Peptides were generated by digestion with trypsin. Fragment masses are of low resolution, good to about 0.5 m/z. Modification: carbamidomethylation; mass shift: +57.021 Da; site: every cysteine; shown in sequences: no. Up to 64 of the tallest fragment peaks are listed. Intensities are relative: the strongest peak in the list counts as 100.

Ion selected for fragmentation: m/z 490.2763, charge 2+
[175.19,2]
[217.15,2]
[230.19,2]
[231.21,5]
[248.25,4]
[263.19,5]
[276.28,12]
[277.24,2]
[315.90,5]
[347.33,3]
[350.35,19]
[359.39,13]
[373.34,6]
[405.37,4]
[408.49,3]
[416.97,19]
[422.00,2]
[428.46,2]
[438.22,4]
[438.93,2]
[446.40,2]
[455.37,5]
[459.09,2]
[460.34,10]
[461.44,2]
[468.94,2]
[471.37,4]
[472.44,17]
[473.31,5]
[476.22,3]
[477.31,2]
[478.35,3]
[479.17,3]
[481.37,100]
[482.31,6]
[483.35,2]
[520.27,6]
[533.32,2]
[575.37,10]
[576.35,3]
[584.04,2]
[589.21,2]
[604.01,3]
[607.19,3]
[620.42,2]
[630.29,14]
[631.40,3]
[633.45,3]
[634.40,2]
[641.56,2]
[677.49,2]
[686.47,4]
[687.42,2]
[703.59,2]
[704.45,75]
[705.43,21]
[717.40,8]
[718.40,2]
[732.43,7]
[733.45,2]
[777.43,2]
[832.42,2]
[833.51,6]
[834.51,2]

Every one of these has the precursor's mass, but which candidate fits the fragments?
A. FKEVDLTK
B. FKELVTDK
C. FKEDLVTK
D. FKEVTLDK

FKEDLVTK, choice C. b and y ion matches: 10 for A, 10 for B, 14 for C and 10 for D.

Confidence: confident
Peak labels:
m/z 276.28: b2
m/z 347.33: y3
m/z 405.37: b3
m/z 416.97: y7^2
m/z 460.34: y4
m/z 461.44: y4+i
m/z 481.37: precursor-18^2
m/z 520.27: b4
m/z 575.37: y5
m/z 576.35: y5+i
m/z 633.45: b5
m/z 686.47: y6-18
m/z 704.45: y6
m/z 705.43: y6+i
m/z 732.43: b6
m/z 733.45: b6+i
m/z 833.51: b7
m/z 834.51: b7+i